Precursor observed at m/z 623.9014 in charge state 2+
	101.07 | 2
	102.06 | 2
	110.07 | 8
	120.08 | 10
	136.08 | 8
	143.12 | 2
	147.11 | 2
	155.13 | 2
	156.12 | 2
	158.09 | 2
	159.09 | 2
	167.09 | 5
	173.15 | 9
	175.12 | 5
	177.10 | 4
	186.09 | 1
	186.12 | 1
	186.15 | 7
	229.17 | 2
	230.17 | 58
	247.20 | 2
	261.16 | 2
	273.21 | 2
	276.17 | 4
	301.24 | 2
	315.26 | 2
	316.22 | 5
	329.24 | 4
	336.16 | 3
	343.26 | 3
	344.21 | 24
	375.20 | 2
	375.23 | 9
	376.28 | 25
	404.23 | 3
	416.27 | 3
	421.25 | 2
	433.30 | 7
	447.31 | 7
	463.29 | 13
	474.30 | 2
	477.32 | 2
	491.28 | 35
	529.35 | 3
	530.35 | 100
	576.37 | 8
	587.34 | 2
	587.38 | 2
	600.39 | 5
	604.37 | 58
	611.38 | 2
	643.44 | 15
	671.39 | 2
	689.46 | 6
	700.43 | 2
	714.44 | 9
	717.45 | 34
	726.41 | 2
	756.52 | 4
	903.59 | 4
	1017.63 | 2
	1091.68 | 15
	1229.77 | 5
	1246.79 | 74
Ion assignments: 376.28 = y1 +K[TMT6plex]; 433.30 = y2 +G; 530.35 = y3 +P; 643.44 = y4 +I; 756.52 = y5 +L; 903.59 = y6 +F; 344.21 = b1 +[TMT6plex]-N; 491.28 = b2 +F; 604.37 = b3 +L; 717.45 = b4 +I; 416.27 = y2-NH3; 587.34 = b3-NH3; 700.43 = b4-NH3; 316.22 = a1; 463.29 = a2; 576.37 = a3; 689.46 = a4; 1246.79 = precursor; 261.16 = int FL; 120.08 = imm. F; 230.17 = whole tag
Best hit: [TMT6plex]-NFLIPGK[TMT6plex], 0.99
Formula: C54[13C]8H101N11[15N]2O13
Monoisotopic mass: 1245.7851 Da
Precursor error: +2.5 ppm
Residues whose order the peaks leave open: none

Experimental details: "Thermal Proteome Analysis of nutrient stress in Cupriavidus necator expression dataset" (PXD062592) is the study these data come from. The sample is from Cupriavidus necator H16. Experimental condition: strain: H16; material: cells. Peptides were generated by digestion with trypsin. MS used: Q Exactive. Charge deconvolution was applied to those fragments whose charge was readable.